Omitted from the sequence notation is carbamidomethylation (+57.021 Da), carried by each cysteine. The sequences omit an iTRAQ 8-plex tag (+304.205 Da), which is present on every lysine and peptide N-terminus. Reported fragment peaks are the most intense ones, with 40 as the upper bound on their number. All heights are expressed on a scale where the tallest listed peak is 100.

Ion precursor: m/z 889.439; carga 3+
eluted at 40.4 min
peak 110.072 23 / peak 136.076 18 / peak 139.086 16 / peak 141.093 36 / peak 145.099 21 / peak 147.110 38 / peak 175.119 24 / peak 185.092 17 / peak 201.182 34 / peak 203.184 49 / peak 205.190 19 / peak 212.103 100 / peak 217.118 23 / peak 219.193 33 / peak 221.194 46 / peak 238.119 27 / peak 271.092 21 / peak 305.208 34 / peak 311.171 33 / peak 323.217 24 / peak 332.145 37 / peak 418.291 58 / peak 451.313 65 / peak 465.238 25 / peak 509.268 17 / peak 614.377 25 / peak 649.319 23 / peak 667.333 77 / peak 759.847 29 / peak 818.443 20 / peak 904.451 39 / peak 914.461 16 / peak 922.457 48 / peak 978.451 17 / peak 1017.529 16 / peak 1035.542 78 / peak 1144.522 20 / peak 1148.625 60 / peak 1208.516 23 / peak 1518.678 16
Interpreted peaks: 136.076 is Y immonium, 212.103 is internal PN, 311.171 is internal PNV, 451.313 is y1, 465.238 is b1, 614.377 is y2, 649.319 is b3-H2O, 667.333 is b3, 759.847 is y10^2, 818.443 is y4, 904.451 is b6-H2O, 914.461 is y13-H2O^2, 922.457 is b6, 978.451 is y5, 1017.529 is b7-H2O, 1035.542 is b7, 1144.522 is y7-CH4SO, 1148.625 is b8, 1208.516 is y7, 1518.678 is y10
Interpretation: CTTPGTLIPNVN[Deamidated]DCGM[Oxidation]YK
Assignment confidence: 90%
Other contenders: CTTPGTLIPN[Deamidated]VNDCGM[Oxidation]YK (5%)
Monoisotopic mass: 2665.3011 Da
Share of listed intensity explained: 56%
Backbone bonds with an ion: 10 of 17
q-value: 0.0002
Observed mass: 2665.295 Da

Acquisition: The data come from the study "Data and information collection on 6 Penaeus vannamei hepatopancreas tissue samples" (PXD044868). Sample origin: Penaeus vannamei. Recorded for this sample: material: hepatopancreas; treatment: white spot syndrome virus infection; time: 12 h post infection. Protein digestion was performed with trypsin. Measurements were performed with Q Exactive HF as the instrument.